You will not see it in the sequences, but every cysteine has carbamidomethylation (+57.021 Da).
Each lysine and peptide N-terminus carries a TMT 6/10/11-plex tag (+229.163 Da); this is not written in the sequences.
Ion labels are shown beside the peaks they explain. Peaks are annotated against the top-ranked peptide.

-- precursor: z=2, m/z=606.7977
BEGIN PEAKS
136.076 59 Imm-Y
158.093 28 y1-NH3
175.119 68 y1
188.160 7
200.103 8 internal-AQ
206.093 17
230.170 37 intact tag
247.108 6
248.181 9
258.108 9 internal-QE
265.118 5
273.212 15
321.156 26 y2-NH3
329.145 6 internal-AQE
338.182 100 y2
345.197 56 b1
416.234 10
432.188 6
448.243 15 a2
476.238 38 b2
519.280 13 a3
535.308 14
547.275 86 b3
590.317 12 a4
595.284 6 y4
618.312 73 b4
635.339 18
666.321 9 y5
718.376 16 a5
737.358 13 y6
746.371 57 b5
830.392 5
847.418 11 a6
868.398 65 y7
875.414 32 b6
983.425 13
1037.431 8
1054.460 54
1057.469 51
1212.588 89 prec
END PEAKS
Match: DMAAQEYR - confident, 99%
Formula: C48[13C]4H82N13[15N]O17S
Explained intensity: 80%
Backbone bonds with an ion: 7 of 7
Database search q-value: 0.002
Order not shown by the fragments: none

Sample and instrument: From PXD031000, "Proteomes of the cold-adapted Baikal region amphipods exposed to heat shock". Sample details: organism: Eulimnogammarus cyaneus; material: whole body; mixed conditions: heat shock (24.6 °C, 24 h), control 6 °C before and after exposition, pooled reference. Proteolysis was carried out with trypsin. Instrument for these spectra: Q Exactive. Charge deconvolution was applied to those fragments whose charge was readable.